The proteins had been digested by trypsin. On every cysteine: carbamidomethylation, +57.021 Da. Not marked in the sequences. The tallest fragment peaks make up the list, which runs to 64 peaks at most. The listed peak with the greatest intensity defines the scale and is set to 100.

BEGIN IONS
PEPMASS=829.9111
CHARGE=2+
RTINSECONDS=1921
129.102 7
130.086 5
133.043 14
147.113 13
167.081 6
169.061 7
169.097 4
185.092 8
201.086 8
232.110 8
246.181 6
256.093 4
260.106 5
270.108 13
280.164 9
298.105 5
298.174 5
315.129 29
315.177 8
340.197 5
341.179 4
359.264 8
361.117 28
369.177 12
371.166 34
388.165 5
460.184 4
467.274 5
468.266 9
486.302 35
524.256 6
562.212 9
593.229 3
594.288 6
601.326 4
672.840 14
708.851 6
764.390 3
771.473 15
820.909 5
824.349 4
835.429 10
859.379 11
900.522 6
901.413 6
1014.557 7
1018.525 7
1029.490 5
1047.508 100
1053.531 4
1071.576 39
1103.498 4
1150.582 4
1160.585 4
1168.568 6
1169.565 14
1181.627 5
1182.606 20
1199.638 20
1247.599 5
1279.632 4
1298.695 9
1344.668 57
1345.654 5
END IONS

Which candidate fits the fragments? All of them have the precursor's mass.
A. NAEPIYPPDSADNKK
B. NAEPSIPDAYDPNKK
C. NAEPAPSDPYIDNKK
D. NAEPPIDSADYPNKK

Final answer: B, NAEPSIPDAYDPNKK. The matched b and y ions number 4 for A, 11 for B, 4 for C and 8 for D.

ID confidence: good, 90%
Assigned peaks: 129.102: y1-18; 130.086: y1-17; 147.113: y1; 167.081: internal-PS-18; 169.061: b2-17; 185.092: internal-PS; 201.086: internal-AE; 280.164: internal-PSI-18; 298.105: b3-17; 298.174: internal-PSI; 315.129: b3; 340.197: internal-PNK; 486.302: y4; 524.256: y9^2+; 562.212: internal-PDAYD; 594.288: b6-18; 601.326: y5; 672.840: y12^2+; 764.390: y6; 835.429: y7; 1029.490: y9-18; 1047.508: y9; 1160.585: y10; 1344.668: y12